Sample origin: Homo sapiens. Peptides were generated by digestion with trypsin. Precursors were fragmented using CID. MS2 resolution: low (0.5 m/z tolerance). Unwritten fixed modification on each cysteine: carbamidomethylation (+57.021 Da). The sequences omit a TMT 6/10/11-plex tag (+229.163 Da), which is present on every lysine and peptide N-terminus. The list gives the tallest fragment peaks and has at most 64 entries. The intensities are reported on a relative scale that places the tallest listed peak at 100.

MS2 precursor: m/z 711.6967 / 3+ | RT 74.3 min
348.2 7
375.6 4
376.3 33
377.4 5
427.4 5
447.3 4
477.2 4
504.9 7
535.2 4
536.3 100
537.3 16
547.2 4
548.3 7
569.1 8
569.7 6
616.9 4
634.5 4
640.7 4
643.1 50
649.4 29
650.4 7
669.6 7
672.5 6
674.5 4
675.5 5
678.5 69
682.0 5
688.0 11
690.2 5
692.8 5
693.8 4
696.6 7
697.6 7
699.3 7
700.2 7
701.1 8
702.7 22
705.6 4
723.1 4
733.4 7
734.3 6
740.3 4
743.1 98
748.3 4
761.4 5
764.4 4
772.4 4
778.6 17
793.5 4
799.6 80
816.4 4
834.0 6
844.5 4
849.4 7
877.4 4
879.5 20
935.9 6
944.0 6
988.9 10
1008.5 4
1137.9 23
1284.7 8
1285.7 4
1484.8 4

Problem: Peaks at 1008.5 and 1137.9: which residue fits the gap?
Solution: The spacing of 129.4 matches glutamate (E), whose residue mass is 129.0.

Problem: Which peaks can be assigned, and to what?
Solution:
* 376.3 = y1
* 536.3 = y2
* 649.4 = y3
* 778.6 = y4
* 849.4 = y5
* 634.5 = b4
* 1008.5 = b7
* 504.9 = b7^2
* 1137.9 = b8
* 569.1 = b8^2
* 1284.7 = b9
* 643.1 = b9^2
* 678.5 = b10^2
* 1484.8 = b11
* 743.1 = b11^2
* 799.6 = b12^2
* 879.5 = b13^2
* 761.4 = y4-NH3
* 377.4 = y1 M+1
* 537.3 = y2 M+1
* 650.4 = y3 M+1
* 1285.7 = b9 M+1

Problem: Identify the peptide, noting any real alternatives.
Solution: GFLSENMEFAELCK
Confidence: 0.99
Close rivals: none

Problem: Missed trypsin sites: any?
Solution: Zero.